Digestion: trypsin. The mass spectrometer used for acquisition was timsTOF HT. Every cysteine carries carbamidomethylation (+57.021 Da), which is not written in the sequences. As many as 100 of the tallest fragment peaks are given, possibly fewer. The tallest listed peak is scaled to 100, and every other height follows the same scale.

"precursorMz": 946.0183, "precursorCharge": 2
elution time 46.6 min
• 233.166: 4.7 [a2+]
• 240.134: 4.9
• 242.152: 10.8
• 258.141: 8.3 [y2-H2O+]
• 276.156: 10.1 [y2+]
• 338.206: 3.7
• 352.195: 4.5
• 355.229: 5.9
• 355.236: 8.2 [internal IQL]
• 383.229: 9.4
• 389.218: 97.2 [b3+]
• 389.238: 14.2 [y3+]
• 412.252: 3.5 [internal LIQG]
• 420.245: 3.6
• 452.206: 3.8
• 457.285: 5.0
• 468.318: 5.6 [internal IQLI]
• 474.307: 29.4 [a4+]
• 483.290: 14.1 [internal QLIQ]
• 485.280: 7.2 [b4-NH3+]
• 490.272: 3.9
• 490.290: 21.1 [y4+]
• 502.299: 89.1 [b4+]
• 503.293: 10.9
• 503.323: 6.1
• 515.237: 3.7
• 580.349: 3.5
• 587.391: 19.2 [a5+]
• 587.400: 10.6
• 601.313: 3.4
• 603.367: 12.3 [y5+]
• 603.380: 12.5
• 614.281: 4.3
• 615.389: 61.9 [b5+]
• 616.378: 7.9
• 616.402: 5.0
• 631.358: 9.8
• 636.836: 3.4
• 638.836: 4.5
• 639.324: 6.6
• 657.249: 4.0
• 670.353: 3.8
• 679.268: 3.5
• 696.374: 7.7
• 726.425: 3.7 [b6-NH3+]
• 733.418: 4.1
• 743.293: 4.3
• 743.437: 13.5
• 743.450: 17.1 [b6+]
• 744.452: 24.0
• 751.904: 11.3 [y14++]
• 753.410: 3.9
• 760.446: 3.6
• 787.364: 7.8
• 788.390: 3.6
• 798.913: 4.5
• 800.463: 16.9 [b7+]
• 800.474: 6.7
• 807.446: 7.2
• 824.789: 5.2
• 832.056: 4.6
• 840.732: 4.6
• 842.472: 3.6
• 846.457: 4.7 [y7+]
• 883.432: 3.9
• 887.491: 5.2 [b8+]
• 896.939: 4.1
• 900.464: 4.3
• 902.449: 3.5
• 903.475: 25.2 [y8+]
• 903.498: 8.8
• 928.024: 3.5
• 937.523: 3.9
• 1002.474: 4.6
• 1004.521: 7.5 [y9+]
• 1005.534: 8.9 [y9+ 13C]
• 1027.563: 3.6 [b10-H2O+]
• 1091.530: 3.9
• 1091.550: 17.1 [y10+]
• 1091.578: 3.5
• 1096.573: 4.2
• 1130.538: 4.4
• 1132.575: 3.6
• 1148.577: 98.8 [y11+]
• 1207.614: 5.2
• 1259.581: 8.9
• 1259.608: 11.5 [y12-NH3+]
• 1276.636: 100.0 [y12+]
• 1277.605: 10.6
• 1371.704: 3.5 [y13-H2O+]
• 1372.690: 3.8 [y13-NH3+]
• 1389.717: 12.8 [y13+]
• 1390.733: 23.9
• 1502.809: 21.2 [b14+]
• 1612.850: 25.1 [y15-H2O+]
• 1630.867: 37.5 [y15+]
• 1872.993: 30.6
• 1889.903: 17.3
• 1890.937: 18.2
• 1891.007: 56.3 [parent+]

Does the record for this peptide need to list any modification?
None to report.

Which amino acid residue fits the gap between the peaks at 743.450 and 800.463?
Observed difference: 57.013. Matching residue: glycine (G). Residue mass: 57.021.

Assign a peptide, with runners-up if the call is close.
  FIQLIQGSTGNEITIEK - firm, 99%

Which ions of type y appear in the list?
y2, y3, y4, y5, y7, y8, y9, y10, y11, y12, y13, y14 and y15.